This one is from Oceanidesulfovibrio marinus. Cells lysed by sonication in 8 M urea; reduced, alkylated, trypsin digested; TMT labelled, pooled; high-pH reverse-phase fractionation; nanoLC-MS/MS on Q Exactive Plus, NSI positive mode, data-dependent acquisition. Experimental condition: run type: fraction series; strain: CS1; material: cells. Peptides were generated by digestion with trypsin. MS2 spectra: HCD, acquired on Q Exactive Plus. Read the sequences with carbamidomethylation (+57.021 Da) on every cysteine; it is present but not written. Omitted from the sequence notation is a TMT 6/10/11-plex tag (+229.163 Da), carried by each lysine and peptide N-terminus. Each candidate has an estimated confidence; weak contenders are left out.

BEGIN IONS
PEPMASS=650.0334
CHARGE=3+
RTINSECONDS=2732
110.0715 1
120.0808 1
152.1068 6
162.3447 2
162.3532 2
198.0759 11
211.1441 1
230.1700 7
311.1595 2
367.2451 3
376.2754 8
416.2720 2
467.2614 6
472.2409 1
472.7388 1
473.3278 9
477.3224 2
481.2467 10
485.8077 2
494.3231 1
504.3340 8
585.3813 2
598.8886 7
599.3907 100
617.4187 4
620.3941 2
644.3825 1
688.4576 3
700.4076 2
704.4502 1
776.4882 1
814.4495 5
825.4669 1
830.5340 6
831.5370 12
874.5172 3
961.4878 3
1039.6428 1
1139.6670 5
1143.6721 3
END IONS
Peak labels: 230.17 [intact tag], 376.28 [y1+], 504.33 [y2+], 585.38 [b3+], 617.42 [y3+], 688.46 [y4+], 700.41 [b4+], 814.45 [b5+], 874.52 [y6+], 961.49 [b6+]
Suggested sequence: ELLDNM[+15.9949]LGEALQK, near certain, 99%
Precursor error: +1.6 ppm
Backbone bonds with an ion: 9 of 12
Protein match: RNA polymerase-binding transcription factor DksA (dksA, A0ABX6NFQ3)
Protein positions: 11-23
Species: Oceanidesulfovibrio marinus
Order not shown by the fragments: E1-L3, G8-E9